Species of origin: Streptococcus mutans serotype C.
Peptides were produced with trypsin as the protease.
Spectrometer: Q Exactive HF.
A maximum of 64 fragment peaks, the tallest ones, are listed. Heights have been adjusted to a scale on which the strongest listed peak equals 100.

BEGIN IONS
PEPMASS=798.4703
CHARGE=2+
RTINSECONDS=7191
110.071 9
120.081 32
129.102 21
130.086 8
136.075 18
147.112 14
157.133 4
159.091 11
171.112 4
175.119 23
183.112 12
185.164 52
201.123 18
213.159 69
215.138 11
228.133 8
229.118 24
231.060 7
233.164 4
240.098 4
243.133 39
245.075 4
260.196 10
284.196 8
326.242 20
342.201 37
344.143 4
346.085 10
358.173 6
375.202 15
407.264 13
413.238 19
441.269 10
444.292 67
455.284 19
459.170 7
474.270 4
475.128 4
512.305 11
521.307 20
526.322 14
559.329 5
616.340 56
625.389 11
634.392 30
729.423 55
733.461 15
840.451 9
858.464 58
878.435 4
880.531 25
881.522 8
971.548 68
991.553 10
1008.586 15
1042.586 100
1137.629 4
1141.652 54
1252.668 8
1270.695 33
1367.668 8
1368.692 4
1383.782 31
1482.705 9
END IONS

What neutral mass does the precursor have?
First m/z − 1.00728, then × 2: 1594.926 Da.

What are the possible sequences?
IVLEVALELGDGLVR
ID confidence: firm

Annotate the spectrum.
1042.59 is y10, 213.16 is b2, 971.55 is y9, 444.29 is y4, 858.46 is y8, 616.34 is y6, 729.42 is y7, 1141.65 is y11, 185.16 is a2, 243.13 is LE internal, 342.20 is VLE internal, 1270.70 is y12, 1383.78 is y13, 175.12 is y1, 326.24 is b3, 455.28 is b4, 413.24 is LEVA internal, 215.14 is LE-CO internal, 625.39 is b6, 441.27 is VLEV internal, 840.45 is y8-H2O, 284.20 is VAL internal, 171.11 is VA internal
Likely co-fragmented peptide: IDDDEQFVLNFLK (2+), giving 147.11 is y1, 229.12 is b2, 260.20 is y2, 344.14 is b3, 407.26 is y3, 459.17 is b4, 521.31 is y4, 634.39 is y5, 733.46 is y6, 880.53 is y7, 1008.59 is y8, 1137.63 is y9, 1482.71 is y12